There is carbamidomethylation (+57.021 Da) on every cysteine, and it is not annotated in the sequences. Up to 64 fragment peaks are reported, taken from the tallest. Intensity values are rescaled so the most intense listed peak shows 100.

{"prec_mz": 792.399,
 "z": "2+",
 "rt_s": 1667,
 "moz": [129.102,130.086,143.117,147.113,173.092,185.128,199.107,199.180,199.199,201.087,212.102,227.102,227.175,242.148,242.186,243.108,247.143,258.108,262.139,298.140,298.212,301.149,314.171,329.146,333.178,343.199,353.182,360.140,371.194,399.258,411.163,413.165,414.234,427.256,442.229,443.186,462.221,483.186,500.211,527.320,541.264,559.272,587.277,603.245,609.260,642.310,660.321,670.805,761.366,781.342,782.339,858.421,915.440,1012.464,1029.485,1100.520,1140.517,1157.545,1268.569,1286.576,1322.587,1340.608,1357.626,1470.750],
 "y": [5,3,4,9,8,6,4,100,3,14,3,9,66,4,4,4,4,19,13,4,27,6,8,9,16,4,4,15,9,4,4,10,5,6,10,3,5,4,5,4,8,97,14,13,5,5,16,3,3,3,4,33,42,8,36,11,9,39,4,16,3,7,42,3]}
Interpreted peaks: 147.113 (y1) | 262.139 (y2) | 333.178 (y3) | 462.221 (y4) | 559.272 (y5) | 660.321 (y6) | 761.366 (y7) | 858.421 (y8) | 915.440 (y9) | 1029.485 (y10) | 1100.520 (y11) | 1157.545 (y12) | 1286.576 (y13) | 1357.626 (y14) | 227.175 (b2) | 298.212 (b3) | 427.256 (b4) | 129.102 (y1-18) | 130.086 (y1-17) | 541.264 (y5-18) | 642.310 (y6-18) | 1012.464 (y10-17) | 1140.517 (y12-17) | 1268.569 (y13-18) | 670.805 (y14-17^2) | 199.180 (a2) | 399.258 (a4) | 173.092 (internal-AE-28) | 185.128 (internal-IA) | 199.107 (internal-PT) | 201.087 (internal-AE) | 227.102 (internal-PE) | 243.108 (internal-GAN) | 258.108 (internal-AEG) | 298.140 (internal-PEA) | 314.171 (internal-IAE) | 329.146 (internal-AEGA) | 371.194 (internal-IAEG) | 413.165 (internal-PEAD)
Match: IIAEGANGPTTPEADK (confidence 0.99)
PTMs: none
Elemental formula: C67H110N18O26
Calculated mass: 1582.7839 Da
Intensity explained: 84%
Bonds covered: 14 of 15
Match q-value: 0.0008
Measured neutral mass: 1582.783 Da
Stretches of unproven order: none

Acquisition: Sample conditions: material: liver. The digest was prepared with trypsin. Fragmentation technique: HCD.